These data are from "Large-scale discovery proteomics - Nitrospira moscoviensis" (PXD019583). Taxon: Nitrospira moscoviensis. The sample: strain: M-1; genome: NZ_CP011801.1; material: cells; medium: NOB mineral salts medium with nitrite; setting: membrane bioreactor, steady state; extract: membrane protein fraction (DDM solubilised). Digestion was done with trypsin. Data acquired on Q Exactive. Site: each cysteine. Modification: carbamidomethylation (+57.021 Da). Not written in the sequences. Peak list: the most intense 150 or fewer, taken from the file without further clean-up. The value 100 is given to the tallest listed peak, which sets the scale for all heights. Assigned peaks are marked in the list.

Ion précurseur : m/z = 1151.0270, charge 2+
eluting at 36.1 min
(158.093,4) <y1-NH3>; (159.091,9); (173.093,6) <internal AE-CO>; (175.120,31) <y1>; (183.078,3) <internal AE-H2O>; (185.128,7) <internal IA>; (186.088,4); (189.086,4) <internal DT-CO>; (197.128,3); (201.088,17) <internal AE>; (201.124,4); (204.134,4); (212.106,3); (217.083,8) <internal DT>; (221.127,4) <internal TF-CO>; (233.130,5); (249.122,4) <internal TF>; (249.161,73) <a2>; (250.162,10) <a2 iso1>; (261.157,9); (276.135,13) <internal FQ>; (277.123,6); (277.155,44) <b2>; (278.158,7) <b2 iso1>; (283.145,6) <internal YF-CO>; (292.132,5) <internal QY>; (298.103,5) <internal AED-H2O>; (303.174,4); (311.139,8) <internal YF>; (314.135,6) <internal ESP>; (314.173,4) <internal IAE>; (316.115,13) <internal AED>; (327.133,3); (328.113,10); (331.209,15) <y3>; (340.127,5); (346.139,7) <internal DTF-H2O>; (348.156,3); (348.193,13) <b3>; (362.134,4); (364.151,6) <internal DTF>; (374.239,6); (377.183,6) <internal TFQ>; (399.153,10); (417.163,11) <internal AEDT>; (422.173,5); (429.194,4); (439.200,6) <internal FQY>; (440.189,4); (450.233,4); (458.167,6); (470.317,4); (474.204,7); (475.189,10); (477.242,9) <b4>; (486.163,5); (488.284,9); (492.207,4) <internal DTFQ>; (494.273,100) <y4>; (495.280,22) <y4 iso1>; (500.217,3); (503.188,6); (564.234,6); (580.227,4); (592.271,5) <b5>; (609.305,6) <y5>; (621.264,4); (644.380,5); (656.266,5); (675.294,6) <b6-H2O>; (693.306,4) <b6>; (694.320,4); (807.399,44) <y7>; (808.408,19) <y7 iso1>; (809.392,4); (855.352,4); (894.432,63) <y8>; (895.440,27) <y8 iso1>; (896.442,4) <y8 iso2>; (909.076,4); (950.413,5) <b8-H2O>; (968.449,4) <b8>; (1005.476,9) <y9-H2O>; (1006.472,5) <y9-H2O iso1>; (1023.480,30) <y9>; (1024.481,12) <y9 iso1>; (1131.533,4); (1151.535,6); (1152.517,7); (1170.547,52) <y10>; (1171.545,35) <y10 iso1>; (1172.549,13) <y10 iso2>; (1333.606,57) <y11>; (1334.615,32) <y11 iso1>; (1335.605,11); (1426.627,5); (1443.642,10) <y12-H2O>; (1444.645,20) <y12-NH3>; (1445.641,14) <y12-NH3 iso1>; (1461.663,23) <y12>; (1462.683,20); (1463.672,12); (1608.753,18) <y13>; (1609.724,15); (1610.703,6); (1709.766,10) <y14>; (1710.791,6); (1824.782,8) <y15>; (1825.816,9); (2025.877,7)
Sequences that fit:
1) YIAEDTFQYFESPTDYGVR (confident, 99%)
Elemental formula: C106H145N23O35; Monoisotopic mass: 2300.0273 Da; Precursor mass error: +5.3 ppm; Share of listed intensity explained: 77%; Backbone bonds with an ion: 15 of 18; Protein match: Uncharacterized protein (NITMOv2_3515, A0A0K2GH28); Location: 140-158; Taxon: Nitrospira moscoviensis; Stretches of unproven order: Y1-I2, P13-T14, G17-V18